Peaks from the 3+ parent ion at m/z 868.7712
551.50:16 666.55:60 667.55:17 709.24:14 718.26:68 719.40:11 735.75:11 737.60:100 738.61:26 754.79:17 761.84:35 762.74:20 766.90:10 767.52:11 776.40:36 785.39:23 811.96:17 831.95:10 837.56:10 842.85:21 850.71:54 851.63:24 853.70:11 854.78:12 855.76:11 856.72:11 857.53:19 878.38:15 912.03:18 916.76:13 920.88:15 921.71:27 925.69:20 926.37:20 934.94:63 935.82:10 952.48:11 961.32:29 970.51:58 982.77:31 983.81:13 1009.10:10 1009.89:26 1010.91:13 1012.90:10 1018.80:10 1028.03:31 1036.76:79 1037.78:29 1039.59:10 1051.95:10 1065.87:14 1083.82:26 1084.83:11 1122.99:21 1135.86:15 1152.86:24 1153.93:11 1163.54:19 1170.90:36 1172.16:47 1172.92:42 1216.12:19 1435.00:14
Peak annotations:
* 551.50 = y4
* 666.55 = y5 +D
* 737.60 = y6 +A
* 850.71 = y7 +L
* 921.71 = y8 +A
* 1036.76 = y9 +D
* 1135.86 = y10 +V
* 1435.00 = y13 +PDS
* 718.26 = y13^2+
* 761.84 = y14^2+ +S
* 1083.82 = b9
* 1170.90 = b10 +S
* 735.75 = b13^2+ +PDS
* 785.39 = b14^2+ +V
* 842.85 = b15^2+ +D
* 878.38 = b16^2+ +A
* 934.94 = b17^2+ +L
* 1122.99 = b20^2+ +ADW[Trp->Kynurenin]
* 1172.16 = b21^2+ +V
* 1152.86 = b10-18
* 961.32 = b18-18^2+
* 982.77 = b8 or y18^2+
* 1018.80 = b19-18^2+ or y9-18
* 667.55 = y5 13C
* 738.61 = y6 13C
* 1037.78 = y9 13C
* 1084.83 = b9 13C
* 1153.93 = b10-18 13C
Likeliest peptide: LVYHQLDITSPDSVDALADW[Trp->Kynurenin]VSR
ID confidence: 0.85
Alternatives: none found
Modified residues: oxidation to kynurenine on W20; Explained intensity: 60%; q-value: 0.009; Observed mass: 2603.292 Da; Residues whose order the peaks leave open: L1-T9, P11-S13, S22-R23

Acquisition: Organism of origin: Selaginella moellendorffii. Sample details: run type: fraction series; material: green tissue; extract: native protein extract, size exclusion chromatography; fraction: SEC fraction 26. Proteolytic enzyme: trypsin. Tandem mass spectra were obtained on Orbitrap Fusion Lumos. MS2 resolution: low (0.5 m/z tolerance).